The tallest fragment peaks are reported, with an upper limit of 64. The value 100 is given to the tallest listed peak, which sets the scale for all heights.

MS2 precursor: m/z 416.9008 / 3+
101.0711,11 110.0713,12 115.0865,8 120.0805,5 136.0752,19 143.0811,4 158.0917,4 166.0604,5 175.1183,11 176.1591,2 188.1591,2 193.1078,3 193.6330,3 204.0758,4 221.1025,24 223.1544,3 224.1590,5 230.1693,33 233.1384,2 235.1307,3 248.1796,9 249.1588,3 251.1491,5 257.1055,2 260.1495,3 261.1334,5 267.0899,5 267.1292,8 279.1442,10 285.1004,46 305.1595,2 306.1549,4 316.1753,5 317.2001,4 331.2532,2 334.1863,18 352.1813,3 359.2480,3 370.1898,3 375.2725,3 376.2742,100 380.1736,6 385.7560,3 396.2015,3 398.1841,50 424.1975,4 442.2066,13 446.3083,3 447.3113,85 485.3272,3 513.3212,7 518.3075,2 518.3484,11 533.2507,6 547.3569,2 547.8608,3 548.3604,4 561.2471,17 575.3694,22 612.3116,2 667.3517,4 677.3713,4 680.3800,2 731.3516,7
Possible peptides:
1. M[Oxidation]HLYLGAAK[TMT6plex] - 90%
2. MH[Oxidation]LYLGAAK[TMT6plex] - 5%
The peaks do not settle the modification site.
Modified residues: oxidation on M1 and a TMT 6/10/11-plex tag on K9 | Chemical formula: C54[13C]4H94N13[15N]O14S | Theoretical neutral mass: 1247.6899 Da | Mass error: -7.5 ppm | Cleavages seen: 7 of 8 | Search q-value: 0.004 | Residues whose order the peaks leave open: M1-H2
Peaks accounted for (first sequence): Imm-H 110.0713, AA-CO internal 115.0865, Imm-Y 136.0752, AA internal 143.0811, b2-CH4SO 221.1025, HL-CO internal 223.1544, y2^2 224.1590, cleaved tag 230.1693, HL internal 251.1491, a2 257.1055, b2-H2O 267.0899, b2 285.1004, b3-CH4SO 334.1863, y1-NH3 359.2480, a3 370.1898, y1 376.2742, b3-H2O 380.1736, b3 398.1841, y2 447.3113, y3 518.3484, a4 533.2507, b4 561.2471, y4 575.3694, b6-CH4SO 667.3517, b6 731.3516

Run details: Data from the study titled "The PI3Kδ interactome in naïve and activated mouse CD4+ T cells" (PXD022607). Organism of origin: Mus musculus. Conditions of this sample: material: CD4+ T cell blasts; extract: streptavidin affinity purification; mixed: p110δ-AviTag vs control pull-down, unstimulated vs TCR-stimulated. Protease used: trypsin. Acquisition details: instrument Q Exactive Plus, fragmentation HCD.